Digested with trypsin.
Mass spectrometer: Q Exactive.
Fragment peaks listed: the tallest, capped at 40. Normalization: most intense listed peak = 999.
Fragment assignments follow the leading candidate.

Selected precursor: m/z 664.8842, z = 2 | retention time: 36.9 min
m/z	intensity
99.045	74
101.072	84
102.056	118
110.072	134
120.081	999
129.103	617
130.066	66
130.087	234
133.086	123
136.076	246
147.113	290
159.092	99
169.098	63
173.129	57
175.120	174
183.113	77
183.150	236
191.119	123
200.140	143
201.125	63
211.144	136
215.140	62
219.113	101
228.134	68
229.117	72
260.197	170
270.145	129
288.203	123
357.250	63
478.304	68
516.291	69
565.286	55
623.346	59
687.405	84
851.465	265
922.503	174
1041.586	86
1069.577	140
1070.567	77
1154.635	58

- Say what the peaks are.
  y1 +K: 147.113
y2 +L: 260.197
y4 +AF: 478.304
b7: 851.465
b8 +A: 922.503
b9 +F: 1069.577
y1-H2O: 129.103
y1-NH3: 130.087
imm(Q): 101.072
imm(E): 102.056
imm(F): 120.081

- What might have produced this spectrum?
  1. [Gln->pyro-Glu]-QRELILDAFLK: firm

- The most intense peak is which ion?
  m/z 120.081 = imm(F); the immonium ion of phenylalanine.

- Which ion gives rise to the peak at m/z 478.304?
  m/z 478.304 is identified as y4, representing the last 4 residues (AFLK), charge 1+.